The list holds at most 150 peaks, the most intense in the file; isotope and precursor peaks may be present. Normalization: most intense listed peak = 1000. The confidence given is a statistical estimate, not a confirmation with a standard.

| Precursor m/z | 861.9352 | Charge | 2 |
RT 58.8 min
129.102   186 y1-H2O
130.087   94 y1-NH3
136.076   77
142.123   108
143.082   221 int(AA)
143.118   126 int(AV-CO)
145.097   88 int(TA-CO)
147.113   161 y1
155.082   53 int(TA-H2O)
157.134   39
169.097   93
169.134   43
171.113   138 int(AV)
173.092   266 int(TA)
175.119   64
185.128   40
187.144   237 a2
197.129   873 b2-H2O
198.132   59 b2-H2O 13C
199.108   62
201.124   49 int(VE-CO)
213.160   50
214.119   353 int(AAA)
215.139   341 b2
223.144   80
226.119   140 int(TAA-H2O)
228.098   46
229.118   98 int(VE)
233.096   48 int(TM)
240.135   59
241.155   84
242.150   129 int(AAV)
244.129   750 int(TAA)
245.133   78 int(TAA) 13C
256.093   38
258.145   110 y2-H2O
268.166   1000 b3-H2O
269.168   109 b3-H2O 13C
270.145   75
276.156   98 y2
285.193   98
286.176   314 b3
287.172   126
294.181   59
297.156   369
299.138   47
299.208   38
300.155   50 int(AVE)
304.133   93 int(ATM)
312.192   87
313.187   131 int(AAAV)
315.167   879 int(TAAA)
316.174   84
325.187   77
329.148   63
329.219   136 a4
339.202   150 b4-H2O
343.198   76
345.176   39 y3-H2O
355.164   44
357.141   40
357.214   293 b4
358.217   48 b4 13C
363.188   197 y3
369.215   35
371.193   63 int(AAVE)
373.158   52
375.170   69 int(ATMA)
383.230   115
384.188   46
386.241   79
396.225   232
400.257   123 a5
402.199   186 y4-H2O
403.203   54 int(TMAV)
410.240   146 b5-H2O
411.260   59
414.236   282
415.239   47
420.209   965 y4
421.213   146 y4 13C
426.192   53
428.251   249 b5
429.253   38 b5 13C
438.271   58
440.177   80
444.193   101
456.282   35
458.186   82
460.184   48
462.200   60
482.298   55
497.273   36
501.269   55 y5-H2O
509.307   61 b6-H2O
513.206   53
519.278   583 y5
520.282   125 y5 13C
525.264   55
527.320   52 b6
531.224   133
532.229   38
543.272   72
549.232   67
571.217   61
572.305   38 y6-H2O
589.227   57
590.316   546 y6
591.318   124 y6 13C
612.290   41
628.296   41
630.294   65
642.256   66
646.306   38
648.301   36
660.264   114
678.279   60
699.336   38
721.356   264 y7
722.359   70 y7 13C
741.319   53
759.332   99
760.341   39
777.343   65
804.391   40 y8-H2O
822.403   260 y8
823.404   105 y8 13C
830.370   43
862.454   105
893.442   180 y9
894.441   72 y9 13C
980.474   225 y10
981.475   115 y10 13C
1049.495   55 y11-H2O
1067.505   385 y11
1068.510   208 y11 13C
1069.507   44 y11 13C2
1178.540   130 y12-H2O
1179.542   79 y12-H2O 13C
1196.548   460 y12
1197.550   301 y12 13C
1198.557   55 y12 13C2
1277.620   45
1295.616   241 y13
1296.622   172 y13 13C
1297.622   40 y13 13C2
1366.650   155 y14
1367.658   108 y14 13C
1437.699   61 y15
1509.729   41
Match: ITAAAVESSATMAVGSEK (almost certain, 99%)
PTMs: none
Calculated monoisotopic mass: 1721.8506 Da
Residues the ladder does not order: I1-T2

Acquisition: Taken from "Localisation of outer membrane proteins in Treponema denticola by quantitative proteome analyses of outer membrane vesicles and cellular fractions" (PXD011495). The specimen is from Treponema denticola ATCC 35405. The enzyme used for digestion was trypsin. Spectra from Q Exactive, fragmentation method HCD.